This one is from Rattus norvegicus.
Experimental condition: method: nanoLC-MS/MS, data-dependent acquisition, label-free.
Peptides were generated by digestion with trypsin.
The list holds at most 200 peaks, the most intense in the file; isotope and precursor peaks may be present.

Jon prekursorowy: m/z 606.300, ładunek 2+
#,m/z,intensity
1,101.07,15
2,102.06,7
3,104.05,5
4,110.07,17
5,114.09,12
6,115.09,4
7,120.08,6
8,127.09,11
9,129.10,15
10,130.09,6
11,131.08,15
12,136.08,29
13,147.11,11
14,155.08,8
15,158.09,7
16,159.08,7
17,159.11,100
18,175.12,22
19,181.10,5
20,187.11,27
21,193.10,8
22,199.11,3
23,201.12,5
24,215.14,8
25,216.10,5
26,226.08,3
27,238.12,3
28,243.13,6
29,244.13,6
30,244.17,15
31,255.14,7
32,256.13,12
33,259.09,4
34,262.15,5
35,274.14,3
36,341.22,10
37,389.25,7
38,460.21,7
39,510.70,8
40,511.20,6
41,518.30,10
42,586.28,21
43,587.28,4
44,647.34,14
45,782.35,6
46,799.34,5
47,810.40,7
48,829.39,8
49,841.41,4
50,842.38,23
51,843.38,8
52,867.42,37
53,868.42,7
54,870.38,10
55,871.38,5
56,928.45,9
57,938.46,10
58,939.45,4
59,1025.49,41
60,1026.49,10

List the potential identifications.
1. SVSAGYEELTR: 99%

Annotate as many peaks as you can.
imm E (102.06) | internal-SA-28 (131.08) | imm Y (136.08) | y1-17 (158.09) | internal-SA (159.08) | a2 (159.11) | y1 (175.12) | b2 (187.11) | internal-LT (215.14) | internal-SAG (216.10) | internal-EL (243.13) | b3-18 (256.13) | internal-EE (259.09) | b3 (274.14) | y3 (389.25) | y4 (518.30) | y5 (647.34) | y6 (810.40) | y7 (867.42) | y7 M+1 (868.42) | y8 (938.46) | y9 (1025.49) | y9 M+1 (1026.49)

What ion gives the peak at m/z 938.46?
The signal at m/z 938.46 corresponds to y8, namely the last 8 residues (AGYEELTR), charge 1+.

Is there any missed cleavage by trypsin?
The peptide contains none.

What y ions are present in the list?
y1, y3, y4, y5, y6, y7, y8 and y9.